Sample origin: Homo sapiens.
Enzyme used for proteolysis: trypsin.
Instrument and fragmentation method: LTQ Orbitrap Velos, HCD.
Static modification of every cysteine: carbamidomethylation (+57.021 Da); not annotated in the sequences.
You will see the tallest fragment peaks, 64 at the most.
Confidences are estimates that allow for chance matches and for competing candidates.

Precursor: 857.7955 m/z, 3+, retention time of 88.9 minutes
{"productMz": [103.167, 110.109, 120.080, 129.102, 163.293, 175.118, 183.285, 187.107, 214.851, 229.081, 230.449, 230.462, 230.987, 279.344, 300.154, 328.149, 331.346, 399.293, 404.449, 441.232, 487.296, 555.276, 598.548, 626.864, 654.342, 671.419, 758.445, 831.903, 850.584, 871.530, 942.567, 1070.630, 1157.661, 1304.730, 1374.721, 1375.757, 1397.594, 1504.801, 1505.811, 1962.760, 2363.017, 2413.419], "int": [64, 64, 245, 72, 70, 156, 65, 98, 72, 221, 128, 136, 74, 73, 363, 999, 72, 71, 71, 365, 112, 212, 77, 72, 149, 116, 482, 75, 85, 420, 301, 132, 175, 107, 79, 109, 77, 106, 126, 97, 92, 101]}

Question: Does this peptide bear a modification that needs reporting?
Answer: Yes. What should be reported: acetylation on the N-terminus.

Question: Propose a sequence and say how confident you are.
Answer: (ac)-ADVINVSVNLEAFSQAISAIQALR, 99%

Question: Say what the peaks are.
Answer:
ion	m/z
b3	328.149
y7	758.445
y8	871.530
b4	441.232
a3	300.154
y9	942.567
imm. F	120.080
b2	229.081
b5	555.276
y11	1157.661
y1	175.118
b6	654.342
y10	1070.630
y14 M+1	1505.811
y6	671.419
y4	487.296
y13	1375.757
y12	1304.730
y14	1504.801
internal VS	187.107